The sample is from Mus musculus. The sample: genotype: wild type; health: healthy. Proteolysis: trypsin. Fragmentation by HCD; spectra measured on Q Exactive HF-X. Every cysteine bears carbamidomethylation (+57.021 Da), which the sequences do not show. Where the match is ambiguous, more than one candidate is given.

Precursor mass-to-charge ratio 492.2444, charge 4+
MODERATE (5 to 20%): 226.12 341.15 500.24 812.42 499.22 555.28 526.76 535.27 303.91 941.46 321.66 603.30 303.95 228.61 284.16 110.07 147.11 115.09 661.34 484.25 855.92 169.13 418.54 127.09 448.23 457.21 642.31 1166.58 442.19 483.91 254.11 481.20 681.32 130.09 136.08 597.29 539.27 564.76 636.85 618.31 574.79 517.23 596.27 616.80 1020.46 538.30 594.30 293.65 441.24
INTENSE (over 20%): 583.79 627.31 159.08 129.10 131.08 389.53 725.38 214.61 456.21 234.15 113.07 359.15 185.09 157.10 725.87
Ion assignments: H immonium at 110.07; y1-H2O at 129.10; y1-NH3 at 130.09; a2 at 131.08; y1 at 147.11; internal PS-CO at 157.10; b2 at 159.08; internal PS at 185.09; internal PQ at 226.12; y2 at 234.15; internal SPV at 284.16; internal PSSS at 359.15; y10+++ at 389.53; y11+++ at 418.54; internal SPQE at 442.19; internal PSSSP at 456.21; y13+++ at 483.91; y13+++ M+1 at 484.25; b6-H2O at 499.22; y4 at 500.24; b6 at 517.23; y9-NH3++ at 526.76; y9++ at 535.27; internal PSSSPV at 555.28; y10-H2O++ at 574.79; y10++ at 583.79; b7-H2O at 596.27; y17+++ at 603.30; y11-H2O++ at 618.31; y11++ at 627.31; y6 at 725.38; y7 at 812.42; y16++ at 855.92; y8 at 941.46; y10 at 1166.58
Best hit: GTPSSSPVSPQESPKHESK [high, 99%]
PTMs: none | Chemical formula: C82H132N24O32 | Share of listed intensity explained: 71% | Bond coverage: 12 of 18 | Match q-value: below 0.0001 | From protein: Sorbin and SH3 domain-containing protein 1 (Sorbs1, Q62417) | Order not fixed by the main ion series: G1-T2, P7-V8, P14-K15, H16-E17